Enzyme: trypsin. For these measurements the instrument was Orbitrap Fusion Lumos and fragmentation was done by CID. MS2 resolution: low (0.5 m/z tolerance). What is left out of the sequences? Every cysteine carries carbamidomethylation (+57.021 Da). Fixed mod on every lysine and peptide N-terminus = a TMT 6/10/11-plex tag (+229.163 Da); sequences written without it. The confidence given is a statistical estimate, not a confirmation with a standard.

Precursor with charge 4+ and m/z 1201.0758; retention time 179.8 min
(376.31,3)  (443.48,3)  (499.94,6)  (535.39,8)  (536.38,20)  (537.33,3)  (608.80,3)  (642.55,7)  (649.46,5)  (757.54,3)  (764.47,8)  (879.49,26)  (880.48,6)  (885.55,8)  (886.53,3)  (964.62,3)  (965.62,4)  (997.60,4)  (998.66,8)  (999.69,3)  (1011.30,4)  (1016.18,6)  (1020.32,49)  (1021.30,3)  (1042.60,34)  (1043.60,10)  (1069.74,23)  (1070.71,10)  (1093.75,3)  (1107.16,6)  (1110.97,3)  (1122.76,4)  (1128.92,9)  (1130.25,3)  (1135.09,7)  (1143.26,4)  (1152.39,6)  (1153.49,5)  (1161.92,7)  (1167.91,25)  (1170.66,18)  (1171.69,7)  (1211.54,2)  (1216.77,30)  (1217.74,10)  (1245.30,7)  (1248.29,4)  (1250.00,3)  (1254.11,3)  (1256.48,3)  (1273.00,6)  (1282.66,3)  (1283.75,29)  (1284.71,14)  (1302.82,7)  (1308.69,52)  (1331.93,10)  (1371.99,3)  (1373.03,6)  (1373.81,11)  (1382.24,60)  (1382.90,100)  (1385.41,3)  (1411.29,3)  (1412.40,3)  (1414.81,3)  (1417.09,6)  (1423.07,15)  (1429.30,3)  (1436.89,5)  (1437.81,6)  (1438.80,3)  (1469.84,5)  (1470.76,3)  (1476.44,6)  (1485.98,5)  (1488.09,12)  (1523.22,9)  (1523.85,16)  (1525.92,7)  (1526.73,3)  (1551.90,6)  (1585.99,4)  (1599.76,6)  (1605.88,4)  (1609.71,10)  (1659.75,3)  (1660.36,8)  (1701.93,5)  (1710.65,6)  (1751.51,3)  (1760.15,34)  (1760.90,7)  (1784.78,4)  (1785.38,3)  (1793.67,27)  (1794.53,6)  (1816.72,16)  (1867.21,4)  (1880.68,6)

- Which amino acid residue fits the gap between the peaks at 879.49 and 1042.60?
  It works out to 163.11, which fits tyrosine (Y) (residue mass 163.06).

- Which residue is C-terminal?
  K, lysine.

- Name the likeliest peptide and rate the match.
  ENGLNAGLAFPTGCSLNNCAAHYTPNAGDTTVLQYDDICK
Assignment confidence: near certain, 99%
Runners-up: nothing close

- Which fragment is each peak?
  - y1+, 376.31
- b9++, 535.39
- y2+, 536.38
- y2+ isotope, 537.33
- y3+, 649.46
- b5+, 757.54
- y4+, 764.47
- y5+, 879.49
- y5+ isotope, 880.48
- b7+, 885.55
- b7+ isotope, 886.53
- b8+, 998.66
- b8+ isotope, 999.69
- y16++, 1020.32
- y6+, 1042.60
- y6+ isotope, 1043.60
- b9+, 1069.74
- b9+ isotope, 1070.71
- y7+, 1170.66
- y7+ isotope, 1171.69
- b10+, 1216.77
- b10+ isotope, 1217.74
- y8+, 1283.75
- y8+ isotope, 1284.71
- b23++, 1331.93
- b24++, 1382.24
- y9+, 1382.90
- b12+, 1414.81
- y24++, 1485.98
- b26++, 1488.09
- b27++, 1523.22
- b28++, 1551.90
- y26++, 1585.99
- b29++, 1609.71
- b30++, 1659.75
- b32++, 1760.15
- y30++, 1793.67
- b33++, 1816.72
- b34++, 1880.68